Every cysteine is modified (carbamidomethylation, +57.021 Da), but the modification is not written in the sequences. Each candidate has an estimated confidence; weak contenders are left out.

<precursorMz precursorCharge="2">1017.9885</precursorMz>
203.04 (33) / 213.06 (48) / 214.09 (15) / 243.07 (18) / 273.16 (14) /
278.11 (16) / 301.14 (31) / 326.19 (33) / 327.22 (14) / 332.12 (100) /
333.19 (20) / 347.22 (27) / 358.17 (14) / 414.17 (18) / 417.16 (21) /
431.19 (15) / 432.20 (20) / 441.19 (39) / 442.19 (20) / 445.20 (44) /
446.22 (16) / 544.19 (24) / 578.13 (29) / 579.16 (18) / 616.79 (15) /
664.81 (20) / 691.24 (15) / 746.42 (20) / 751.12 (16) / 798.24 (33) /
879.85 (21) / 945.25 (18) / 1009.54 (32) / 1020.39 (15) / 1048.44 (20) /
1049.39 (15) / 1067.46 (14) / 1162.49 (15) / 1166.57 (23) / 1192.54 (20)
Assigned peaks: b2 at 203.04, y2 at 278.11, b3 at 332.12, a4 at 417.16, y3 at 441.19, b4 at 445.20, b4 iso1 at 446.22, b5 at 544.19, y4 at 578.13, y10(2+) at 664.81, y5 at 691.24, y11(2+) at 746.42
Leading candidate: AMEIVYHEEELLHYMK
Conf.: confident
Modifications: none | Elemental formula: C92H139N21O27S2 | Monoisotopic mass: 2033.9591 Da | Error: +1.7 ppm | Explained intensity: 39% | Protein's organism: Bacillus subtilis | Order taken from the database: A1-M2, H7-L11, M15-K16

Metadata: The sample was obtained from Bacillus subtilis subsp. subtilis NCIB 3610 = ATCC 6051 = DSM 10. Experimental condition: strain: NCIB 3610; material: pellicle biofilm cells; time: 28 h. Peptides were generated by digestion with trypsin. Ion dissociation was performed by HCD. Expect fragment mass errors of up to 0.5 m/z.